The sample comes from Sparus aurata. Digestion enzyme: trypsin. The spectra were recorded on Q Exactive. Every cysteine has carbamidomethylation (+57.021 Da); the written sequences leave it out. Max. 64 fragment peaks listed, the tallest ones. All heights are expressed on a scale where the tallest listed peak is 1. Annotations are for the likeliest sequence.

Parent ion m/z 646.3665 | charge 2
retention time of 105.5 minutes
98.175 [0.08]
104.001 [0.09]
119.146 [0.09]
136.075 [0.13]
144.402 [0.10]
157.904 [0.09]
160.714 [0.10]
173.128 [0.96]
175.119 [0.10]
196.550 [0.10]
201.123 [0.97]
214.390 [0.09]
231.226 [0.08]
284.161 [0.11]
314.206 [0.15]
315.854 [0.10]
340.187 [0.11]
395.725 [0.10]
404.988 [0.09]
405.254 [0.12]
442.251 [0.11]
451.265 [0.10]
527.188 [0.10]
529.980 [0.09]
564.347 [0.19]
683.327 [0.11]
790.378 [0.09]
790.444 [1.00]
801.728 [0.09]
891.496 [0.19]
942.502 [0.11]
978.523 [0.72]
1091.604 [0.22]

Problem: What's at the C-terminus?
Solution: R = arginine.

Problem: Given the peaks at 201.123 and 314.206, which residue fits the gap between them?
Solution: Measured gap 113.083 versus residue mass 113.084: a match to leucine or isoleucine (L/I).

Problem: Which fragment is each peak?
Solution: y1 +R (175.119); y3 +LY (451.265); y4 +I (564.347); y6 +PE (790.444); y6++ (395.725); y7 +T (891.496); y8 +S (978.523); y9 +L (1091.604); b2 +SL (201.123); b3 +L (314.206); a2 (173.128); internal-PEI (340.187); imm(Y) (136.075)

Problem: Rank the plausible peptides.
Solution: SLLSTPEILYR
Confidence: confident, 99%
Alternative assignments: -

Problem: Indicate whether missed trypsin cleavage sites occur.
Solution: The peptide contains none.